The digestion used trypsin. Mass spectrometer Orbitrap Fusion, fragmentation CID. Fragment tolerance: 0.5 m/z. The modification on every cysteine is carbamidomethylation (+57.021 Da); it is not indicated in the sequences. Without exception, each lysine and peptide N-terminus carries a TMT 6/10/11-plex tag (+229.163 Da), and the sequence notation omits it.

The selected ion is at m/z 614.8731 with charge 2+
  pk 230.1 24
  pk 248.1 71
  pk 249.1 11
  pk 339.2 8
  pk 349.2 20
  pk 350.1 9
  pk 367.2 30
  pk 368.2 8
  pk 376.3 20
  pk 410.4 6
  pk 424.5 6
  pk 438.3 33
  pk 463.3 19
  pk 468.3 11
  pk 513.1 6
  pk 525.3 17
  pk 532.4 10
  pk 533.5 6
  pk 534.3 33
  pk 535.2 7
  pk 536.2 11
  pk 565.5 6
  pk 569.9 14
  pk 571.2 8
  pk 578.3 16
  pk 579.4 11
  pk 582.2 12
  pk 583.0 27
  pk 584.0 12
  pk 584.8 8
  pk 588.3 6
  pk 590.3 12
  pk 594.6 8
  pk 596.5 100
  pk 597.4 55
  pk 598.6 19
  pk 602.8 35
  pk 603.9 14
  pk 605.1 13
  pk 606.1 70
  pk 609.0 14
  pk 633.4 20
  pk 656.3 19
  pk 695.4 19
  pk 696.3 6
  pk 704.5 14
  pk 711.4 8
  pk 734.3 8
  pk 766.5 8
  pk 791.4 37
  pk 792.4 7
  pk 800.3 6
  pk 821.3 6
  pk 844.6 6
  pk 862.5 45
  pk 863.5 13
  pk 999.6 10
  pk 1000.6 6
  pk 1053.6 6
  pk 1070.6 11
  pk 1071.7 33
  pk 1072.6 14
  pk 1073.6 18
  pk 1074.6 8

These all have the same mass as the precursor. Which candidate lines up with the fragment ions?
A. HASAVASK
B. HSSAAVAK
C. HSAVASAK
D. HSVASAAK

A, namely HASAVASK. Ion types: b and y; matched: 13 for A, 3 for B, 8 for C and 5 for D.

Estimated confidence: firm, 99%
Peaks accounted for: y1 = 376.3; y2 = 463.3; y3 = 534.3; y4 = 633.4; y5 = 704.5; y6 = 791.4; y7 = 862.5; b1 = 367.2; b2 = 438.3; b3 = 525.3; b4 = 596.5; b5 = 695.4; b6 = 766.5; y7-H2O = 844.6; b4-H2O = 578.3; a1 = 339.2; a2 = 410.4; precursor-H2O²⁺ = 606.1; b1 isotope = 368.2; y3 isotope = 535.2; b5 isotope = 696.3; y6 isotope = 792.4; y7 isotope = 863.5